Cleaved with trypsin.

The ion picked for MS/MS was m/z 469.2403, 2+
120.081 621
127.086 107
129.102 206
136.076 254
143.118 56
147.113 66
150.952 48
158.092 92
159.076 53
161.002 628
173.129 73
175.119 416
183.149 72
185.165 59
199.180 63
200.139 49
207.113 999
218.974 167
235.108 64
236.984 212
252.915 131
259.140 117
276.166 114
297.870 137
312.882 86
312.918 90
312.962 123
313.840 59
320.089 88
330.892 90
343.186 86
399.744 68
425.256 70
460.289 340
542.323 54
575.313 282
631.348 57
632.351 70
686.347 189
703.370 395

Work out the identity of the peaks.
ion	m/z
y1	175.12
y2	276.17
y4	460.29
y5	575.31
y6	703.37
b2	235.11
y1-NH3	158.09
y2-NH3	259.14
y6-NH3	686.35
y6-H2O++	343.19
a2	207.11
immonium F	120.08

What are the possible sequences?
  SFQDAITR, 98%

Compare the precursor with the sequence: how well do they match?
Against the calculated m/z of 469.2405, the error is -0.5 ppm.

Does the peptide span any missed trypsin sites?
Count: 0.

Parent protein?
E3 ubiquitin protein ligase (PTSG_08310, F2UJB9, Salpingoeca rosetta), residues 244 to 251.

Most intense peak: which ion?
The identity of the m/z 207.113 peak is a2: the first 2 residues (SF), charge 1+, minus CO.